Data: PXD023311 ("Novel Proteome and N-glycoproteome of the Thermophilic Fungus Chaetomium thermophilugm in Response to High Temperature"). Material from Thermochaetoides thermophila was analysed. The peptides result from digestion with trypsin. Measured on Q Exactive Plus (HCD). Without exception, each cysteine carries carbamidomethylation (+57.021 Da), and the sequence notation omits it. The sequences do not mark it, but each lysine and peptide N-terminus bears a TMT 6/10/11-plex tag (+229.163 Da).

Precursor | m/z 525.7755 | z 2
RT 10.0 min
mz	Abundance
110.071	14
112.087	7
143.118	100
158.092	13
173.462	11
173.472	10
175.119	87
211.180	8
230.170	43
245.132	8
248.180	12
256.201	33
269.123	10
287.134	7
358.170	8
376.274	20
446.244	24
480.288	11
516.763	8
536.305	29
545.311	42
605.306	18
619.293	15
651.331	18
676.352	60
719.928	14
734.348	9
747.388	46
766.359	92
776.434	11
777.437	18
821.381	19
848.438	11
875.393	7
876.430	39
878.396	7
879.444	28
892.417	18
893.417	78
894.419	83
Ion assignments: y1 +R 175.119 | y5 605.306 | y6 +E 734.348 | b2 +SE 446.244 | b3 +V 545.311 | b4 +M 676.352 | b5 +A 747.388 | b6 +E 876.430 | y1-NH3 158.092 | y2-NH3 287.134 | y3-NH3 358.170 | a6 848.438 | imm R-NH3 112.087 | intact tag 230.170
Assignment: SEVMAER - 99%
Modifications: only the fixed ones | Molecular formula: C40[13C]4H76N11[15N]O15S | Calculated mass: 1049.5378 Da | Mass error: -1.3 ppm | Explained intensity: 38% | Protein match: DNA topoisomerase I (CTHT_0057730, G0SCM2) | Residues the ladder does not order: none